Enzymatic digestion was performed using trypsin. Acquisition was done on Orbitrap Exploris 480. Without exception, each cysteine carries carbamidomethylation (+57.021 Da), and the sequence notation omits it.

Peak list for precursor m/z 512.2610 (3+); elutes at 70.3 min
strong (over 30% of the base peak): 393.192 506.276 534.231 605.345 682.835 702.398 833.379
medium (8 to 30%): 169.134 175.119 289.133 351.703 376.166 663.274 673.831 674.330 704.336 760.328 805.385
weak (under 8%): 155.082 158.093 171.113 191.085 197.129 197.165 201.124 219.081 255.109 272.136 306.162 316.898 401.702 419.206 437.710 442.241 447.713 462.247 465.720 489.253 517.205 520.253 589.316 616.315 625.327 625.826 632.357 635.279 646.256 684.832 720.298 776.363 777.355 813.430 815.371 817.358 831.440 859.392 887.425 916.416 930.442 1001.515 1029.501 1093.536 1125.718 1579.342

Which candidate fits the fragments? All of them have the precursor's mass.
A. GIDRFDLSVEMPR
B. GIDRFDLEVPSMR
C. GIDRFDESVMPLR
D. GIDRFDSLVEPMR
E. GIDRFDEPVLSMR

Candidate E, GIDRFDEPVLSMR.

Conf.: 99%
Fragment matches: 158.09 (y1-NH3), 169.13 (internal-PV-CO), 171.11 (b2), 175.12 (y1), 191.09 (internal-SM-CO), 197.13 (internal-PV), 201.12 (internal-LS), 219.08 (internal-SM), 272.14 (internal-DR), 289.13 (y2-NH3), 306.16 (y2), 351.70 (y6 2+), 376.17 (y3-NH3), 393.19 (y3), 419.21 (internal-DRF), 442.24 (b4), 465.72 (b8 2+), 489.25 (y4-NH3), 506.28 (y4), 534.23 (internal-DRFD), 589.32 (b5), 605.35 (y5), 616.32 (y10-H2O 2+), 625.33 (y10 2+), 673.83 (y11-H2O 2+), 674.33 (y11-H2O 2+ M+1), 682.84 (y11 2+), 702.40 (y6), 704.34 (b6), 805.39 (a7), 813.43 (y7-H2O), 815.37 (b7-H2O), 831.44 (y7), 833.38 (b7), 1029.50 (b9), 1093.54 (y9)